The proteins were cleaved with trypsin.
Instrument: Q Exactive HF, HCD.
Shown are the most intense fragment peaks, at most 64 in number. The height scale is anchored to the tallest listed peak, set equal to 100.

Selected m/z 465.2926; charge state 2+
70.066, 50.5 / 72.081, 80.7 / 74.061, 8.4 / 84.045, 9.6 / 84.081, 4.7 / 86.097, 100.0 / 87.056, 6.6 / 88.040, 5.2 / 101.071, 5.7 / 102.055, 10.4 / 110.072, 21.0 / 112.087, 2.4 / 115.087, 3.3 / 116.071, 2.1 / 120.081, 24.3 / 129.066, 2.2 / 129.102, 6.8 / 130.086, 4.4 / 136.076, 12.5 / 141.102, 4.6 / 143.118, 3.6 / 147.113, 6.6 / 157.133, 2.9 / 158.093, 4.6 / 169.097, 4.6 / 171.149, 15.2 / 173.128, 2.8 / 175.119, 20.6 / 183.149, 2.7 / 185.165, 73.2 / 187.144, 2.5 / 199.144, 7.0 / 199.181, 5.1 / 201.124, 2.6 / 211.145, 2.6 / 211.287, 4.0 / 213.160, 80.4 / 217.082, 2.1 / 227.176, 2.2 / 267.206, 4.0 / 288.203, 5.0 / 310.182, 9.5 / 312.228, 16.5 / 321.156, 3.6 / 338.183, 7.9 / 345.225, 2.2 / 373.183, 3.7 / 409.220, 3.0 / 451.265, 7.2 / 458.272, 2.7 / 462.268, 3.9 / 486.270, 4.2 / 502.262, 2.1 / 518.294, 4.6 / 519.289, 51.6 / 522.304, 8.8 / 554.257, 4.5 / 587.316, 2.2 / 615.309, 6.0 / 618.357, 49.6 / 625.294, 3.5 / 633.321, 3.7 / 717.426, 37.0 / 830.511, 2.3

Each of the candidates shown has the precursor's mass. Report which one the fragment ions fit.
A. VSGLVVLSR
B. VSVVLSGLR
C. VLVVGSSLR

Candidate C, VLVVGSSLR. Matched b and y ions per candidate: 2 for A, 4 for B and 9 for C.

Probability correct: 99%
Ion assignments:
immonium V 72.08
immonium L/I 86.10
immonium R-NH3 112.09
y1-NH3 158.09
int. VV-CO 171.15
int. SL-CO 173.13
y1 175.12
a2 185.17
int. VV 199.14
int. SL 201.12
b2 213.16
y2 288.20
b3 312.23
y4 462.27
y5-NH3 502.26
y5 519.29
y6 618.36
y7 717.43
y8 830.51